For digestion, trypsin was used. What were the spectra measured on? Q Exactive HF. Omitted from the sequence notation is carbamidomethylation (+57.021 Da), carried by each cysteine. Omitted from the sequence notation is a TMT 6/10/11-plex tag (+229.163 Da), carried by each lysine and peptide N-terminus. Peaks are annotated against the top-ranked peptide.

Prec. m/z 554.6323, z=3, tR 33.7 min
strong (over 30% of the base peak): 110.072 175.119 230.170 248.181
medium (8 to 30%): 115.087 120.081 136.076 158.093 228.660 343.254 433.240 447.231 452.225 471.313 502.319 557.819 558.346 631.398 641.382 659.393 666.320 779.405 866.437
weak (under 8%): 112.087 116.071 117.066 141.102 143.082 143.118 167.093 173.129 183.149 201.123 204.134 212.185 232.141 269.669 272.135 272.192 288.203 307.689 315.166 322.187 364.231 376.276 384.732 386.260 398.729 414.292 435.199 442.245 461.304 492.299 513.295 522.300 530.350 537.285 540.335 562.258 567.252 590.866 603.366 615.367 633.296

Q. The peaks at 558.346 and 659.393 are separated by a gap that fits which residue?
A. Gap: 101.047 | Match: threonine (T) | Residue mass: 101.048

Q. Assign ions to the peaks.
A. y1 +R = 175.119 | y3 +YN = 452.225 | y4 +D = 567.252 | y5 +V = 666.320 | y6 +L = 779.405 | y7 +S = 866.437 | b1 +L = 343.254 | b2 +A = 414.292 | b3 +G = 471.313 | b4 +S = 558.346 | b5 +T = 659.393 | b6^2+ +H = 398.729 | b7^2+ +S = 442.245 | y1-NH3 = 158.093 | y2-NH3 = 272.135 | y3-NH3 = 435.199 | b4-H2O = 540.335 | b5-H2O = 641.382 | b7-H2O^2+ = 433.240 | a4 = 530.350 | a5 = 631.398 | SL-CO internal = 173.129 | SL internal = 201.123 | H immonium = 110.072 | R-NH3 immonium = 112.087 | Y immonium = 136.076 | whole tag = 230.170

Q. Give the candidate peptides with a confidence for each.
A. LAGSTHSLVDYNR
Estimated probability: 99%

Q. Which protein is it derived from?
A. Aspartyl/glutamyl-tRNA(Asn/Gln) amidotransferase subunit B (gatB, Q31S19), residues 151 to 163 (other genes whose proteins hold it: 1).